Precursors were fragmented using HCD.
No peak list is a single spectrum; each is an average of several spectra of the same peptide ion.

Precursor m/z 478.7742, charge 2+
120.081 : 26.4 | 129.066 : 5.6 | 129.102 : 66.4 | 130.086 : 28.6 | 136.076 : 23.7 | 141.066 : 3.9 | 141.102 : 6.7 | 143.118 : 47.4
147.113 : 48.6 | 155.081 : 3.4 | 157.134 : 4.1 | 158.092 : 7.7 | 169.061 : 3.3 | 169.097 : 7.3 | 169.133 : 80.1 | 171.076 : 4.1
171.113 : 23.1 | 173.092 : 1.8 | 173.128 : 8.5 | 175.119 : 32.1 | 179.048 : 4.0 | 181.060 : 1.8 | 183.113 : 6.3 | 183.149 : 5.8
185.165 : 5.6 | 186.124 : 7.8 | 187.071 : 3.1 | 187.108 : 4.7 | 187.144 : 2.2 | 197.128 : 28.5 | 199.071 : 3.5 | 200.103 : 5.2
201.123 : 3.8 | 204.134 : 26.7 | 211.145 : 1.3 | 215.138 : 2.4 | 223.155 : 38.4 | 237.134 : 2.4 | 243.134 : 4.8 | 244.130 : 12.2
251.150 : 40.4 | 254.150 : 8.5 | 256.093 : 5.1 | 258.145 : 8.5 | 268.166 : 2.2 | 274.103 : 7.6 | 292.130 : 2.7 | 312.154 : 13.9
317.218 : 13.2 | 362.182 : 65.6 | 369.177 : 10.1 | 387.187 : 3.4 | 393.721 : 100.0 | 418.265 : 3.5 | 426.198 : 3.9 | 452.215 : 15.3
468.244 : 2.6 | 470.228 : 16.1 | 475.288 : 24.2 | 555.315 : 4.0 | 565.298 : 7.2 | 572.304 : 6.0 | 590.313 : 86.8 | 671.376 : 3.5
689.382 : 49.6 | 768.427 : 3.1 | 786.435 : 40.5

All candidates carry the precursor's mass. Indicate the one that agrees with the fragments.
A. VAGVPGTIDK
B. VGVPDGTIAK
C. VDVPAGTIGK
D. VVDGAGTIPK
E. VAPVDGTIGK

E. Matches among the b and y ions: 4 for A, 2 for B, 5 for C, 1 for D and 11 for E.

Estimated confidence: firm, 99%
Ion assignments: 147.113: y1+, 204.134: y2+, 317.218: y3+, 418.265: y4+, 475.288: y5+, 590.313: y6+, 689.382: y7+, 786.435: y8+, 393.721: y8++, 171.113: b2+, 268.166: b3+, 129.102: y1-H2O+, 130.086: y1-NH3+, 186.124: y2-H2O+, 187.108: y2-NH3+, 572.304: y6-H2O+, 671.376: y7-H2O+, 768.427: y8-H2O+, 143.118: a2+, 141.102: int(AP-CO), 169.097: int(AP), 169.133: int(PV-CO), 187.144: int(TI-CO), 197.128: int(PV), 215.138: int(TI), 256.093: int(DGT-H2O), 274.103: int(DGT), 312.154: int(PVD), 369.177: int(PVDG), 387.187: int(DGTI), 470.228: int(PVDGT)